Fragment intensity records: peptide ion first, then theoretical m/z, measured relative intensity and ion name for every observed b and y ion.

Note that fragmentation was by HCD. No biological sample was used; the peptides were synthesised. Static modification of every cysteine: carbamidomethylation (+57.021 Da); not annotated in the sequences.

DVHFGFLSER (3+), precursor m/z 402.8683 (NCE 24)
-----
- [391.194,1000] = y3
- [703.320,438] = b6
- [504.278,227] = y4
- [556.251,219] = b5
- [175.119,115] = y1
- [352.162,93] = b3
- [352.164,93] = b6++
- [304.162,89] = y2
- [252.642,56] = y4++
- [196.100,46] = y3++
- [499.230,39] = b4
- [496.751,23] = y8++
- [816.404,19] = b7
- [708.367,9] = y6
- [215.103,7] = b2
- [326.177,6] = y5++
- [546.285,5] = y9++
-----

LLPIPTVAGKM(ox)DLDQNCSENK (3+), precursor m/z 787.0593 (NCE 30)
-----
- [961.933,1000] = y17++
- [1067.001,261] = y19++
- [227.175,194] = b2
- [813.348,172] = y14++
- [862.883,150] = y15++
- [324.228,120] = b3
- [913.406,101] = y16++
- [147.113,100] = y1
- [751.304,88] = y6
- [879.362,80] = y7
- [261.156,75] = y2
- [1018.475,59] = y18++
- [477.230,47] = y4
- [390.198,38] = y3
- [637.261,30] = y5
-----

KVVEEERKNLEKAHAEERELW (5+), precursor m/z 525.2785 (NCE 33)
-----
- [205.097,1000] = y1
- [766.049,623] = y18+++
- [732.367,268] = y5
- [799.072,234] = y19+++
- [723.035,227] = y17+++
- [535.257,219] = y8++
- [634.823,164] = y10++
- [861.410,155] = y6
- [570.775,132] = y9++
- [228.171,117] = b2
- [932.447,114] = y7
- [318.181,83] = y2
- [564.313,82] = b14+++
- [603.325,81] = y4
- [680.020,81] = y16+++
- [699.344,74] = y11++
- [327.239,57] = b3
- [637.006,41] = y15+++
- [714.367,39] = b6
- [504.260,36] = y12+++
- [585.324,33] = b5
- [755.886,32] = y12++
- [499.785,32] = b8++
- [466.727,27] = y7++
- [674.020,27] = b17+++
- [435.738,26] = b7++
- [556.807,24] = b9++
- [452.249,21] = b11+++
- [456.282,20] = b4
- [677.870,19] = b11++
- [542.274,17] = y13+++
- [409.235,14] = b10+++
- [587.992,14] = b15+++
- [726.054,13] = b18+++
- [371.540,9] = b9+++
- [423.551,8] = y10+++
- [293.166,5] = b5++
- [302.166,4] = y4++
-----

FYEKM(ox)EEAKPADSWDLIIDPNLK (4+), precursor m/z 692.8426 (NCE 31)
-----
- [471.293,1000] = y4
- [699.404,661] = y6
- [922.396,343] = b15++
- [586.320,281] = y5
- [812.488,249] = y7
- [311.139,115] = b2
- [771.843,105] = b13++
- [147.113,104] = y1
- [260.197,87] = y2
- [978.938,76] = b16++
- [728.327,67] = b12++
- [1172.529,57] = b9
- [1044.434,57] = b8
- [925.572,46] = y8
- [973.397,41] = b7
- [374.240,40] = y3
- [844.355,34] = b6
- [1040.599,33] = y9
- [568.277,26] = b4
- [576.924,22] = b14+++
- [487.202,21] = b7++
- [350.205,20] = y6++
- [406.747,17] = y7++
-----

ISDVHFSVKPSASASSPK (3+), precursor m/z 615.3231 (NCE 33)
-----
- [831.421,1000] = y9
- [416.214,849] = y9++
- [865.939,688] = y17++
- [715.375,405] = y14++
- [244.166,391] = y2
- [647.336,385] = y7
- [734.368,350] = y8
- [646.846,333] = y13++
- [822.423,277] = y16++
- [552.278,218] = b5
- [316.150,215] = b3
- [764.910,185] = y15++
- [885.446,177] = b8
- [699.346,171] = b6
- [201.123,155] = b2
- [786.378,151] = b7
- [480.261,148] = y10++
- [1145.616,128] = y12
- [147.113,122] = y1
- [959.516,103] = y10
- [331.198,89] = y3
- [1292.684,78] = y13
- [573.312,68] = y12++
- [418.230,62] = y4
- [489.267,60] = y5
- [1013.541,58] = b9
- [555.801,52] = b10++
- [1058.584,41] = y11
- [507.274,35] = b9++
- [415.219,30] = b4
- [849.428,20] = b17++
- [634.835,18] = b12++
- [678.351,16] = b13++
- [800.902,16] = b16++
- [757.386,13] = b15++
- [713.870,13] = b14++
-----

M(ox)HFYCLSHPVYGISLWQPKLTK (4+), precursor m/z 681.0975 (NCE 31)
-----
- [586.392,1000] = y5
- [854.884,400] = b14++
- [754.826,374] = b12++
- [900.530,316] = y7
- [811.368,262] = b13++
- [285.102,250] = b2
- [714.451,174] = y6
- [546.723,168] = b8++
- [147.113,166] = y1
- [432.170,157] = b3
- [644.784,135] = b10++
- [450.769,135] = y7++
- [717.411,135] = y12++
- [726.315,128] = b11++
- [813.096,110] = y20+++
- [1100.646,101] = y9
- [293.700,98] = y5++
- [248.160,96] = y2
- [543.984,88] = y14+++
- [550.827,87] = y9++
- [361.245,82] = y3
- [955.380,72] = b7
- [595.233,72] = b4
- [595.250,72] = b9++
- [911.426,72] = b15++
- [1092.439,69] = b8
- [825.410,66] = b20+++
- [298.120,63] = b4++
- [1004.466,50] = b16++
- [766.945,46] = y13++
- [859.092,45] = b21+++
- [489.340,40] = y4
- [1064.075,38] = y18++
- [764.073,35] = y19+++
- [507.311,33] = y8++
-----

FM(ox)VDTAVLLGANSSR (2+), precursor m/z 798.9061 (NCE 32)
-----
- [817.453,1000] = y8
- [295.111,938] = b2
- [1302.701,912] = y13
- [591.284,870] = y6
- [1203.633,730] = y12
- [916.521,723] = y9
- [704.369,694] = y7
- [1088.606,613] = y11
- [987.558,536] = y10
- [394.180,197] = b3
- [509.206,157] = b4
- [534.263,124] = y5
- [463.226,117] = y4
- [681.291,100] = b6
- [175.119,82] = y1
- [780.360,67] = b7
- [349.183,47] = y3
- [262.151,43] = y2
- [610.254,40] = b5
- [893.444,23] = b8
-----

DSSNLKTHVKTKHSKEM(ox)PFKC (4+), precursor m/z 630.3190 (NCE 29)
-----
- [179.048,1000] = y1
- [780.742,557] = b20+++
- [772.737,517] = y19+++
- [668.017,357] = y16+++
- [738.044,305] = b19+++
- [590.268,276] = y9++
- [768.887,272] = y12++
- [551.265,257] = y4
- [625.319,255] = y15+++
- [203.066,234] = b2
- [564.644,231] = b15+++
- [704.839,222] = y11++
- [705.712,213] = y17+++
- [743.726,207] = y18+++
- [670.370,188] = b12++
- [545.950,174] = y13+++
- [307.143,173] = y2
- [555.799,166] = b10++
- [656.670,155] = b17+++
- [442.217,148] = b8++
- [512.927,140] = y12+++
- [883.427,128] = b8
- [607.659,125] = b16+++
- [606.323,118] = b11++
- [521.738,111] = y8++
- [818.421,104] = y13++
- [827.343,96] = y6
- [746.368,96] = b7
- [404.141,90] = b4
- [517.225,85] = b5
- [654.315,71] = y10++
- [937.474,67] = y15++
- [491.751,65] = b9++
- [738.900,61] = b13++
- [982.495,59] = b9
- [698.300,53] = y5
- [689.021,38] = b18+++
-----

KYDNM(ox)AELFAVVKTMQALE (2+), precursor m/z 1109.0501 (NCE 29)
-----
- [820.423,1000] = y7
- [919.492,847] = y8
- [1035.524,740] = b18++
- [981.435,726] = b8
- [1298.609,677] = b11
- [1089.597,513] = y10
- [407.193,510] = b3
- [868.351,501] = b7
- [978.982,494] = b17++
- [1128.503,475] = b9
- [1397.677,415] = b12
- [1199.540,379] = b10
- [1018.560,340] = y9
- [1236.666,318] = y11
- [460.240,309] = y4
- [943.463,209] = b16++
- [600.274,196] = b10++
- [879.434,196] = b15++
- [813.913,193] = b14++
- [692.328,179] = y6
- [1349.750,165] = y12
- [292.166,147] = b2
- [668.271,134] = b5
- [963.471,132] = y17++
- [591.281,127] = y5
- [739.308,121] = b6
- [332.182,120] = y3
- [649.808,118] = b11++
-----

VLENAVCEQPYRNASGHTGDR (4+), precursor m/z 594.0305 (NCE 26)
-----
- [720.987,1000] = y19+++
- [874.382,962] = y15++
- [583.257,953] = y15+++
- [616.280,922] = y16+++
- [213.160,817] = b2
- [677.973,686] = y18+++
- [665.816,682] = y12++
- [923.916,407] = y16++
- [758.682,324] = y20+++
- [730.354,292] = b12++
- [639.959,291] = y17+++
- [794.367,253] = y14++
- [617.290,252] = y11++
- [729.845,246] = y13++
- [342.202,168] = b3
- [959.435,164] = y17++
- [642.295,111] = y6
- [527.282,105] = b5
- [729.327,100] = y7
- [175.119,97] = y1
- [1016.456,95] = y18++
- [676.318,79] = b18+++
- [448.215,78] = y4
- [456.245,56] = b4
- [529.913,46] = y14+++
- [444.213,45] = y12+++
- [535.758,43] = y10++
- [365.167,35] = y7++
- [321.651,32] = y6++
-----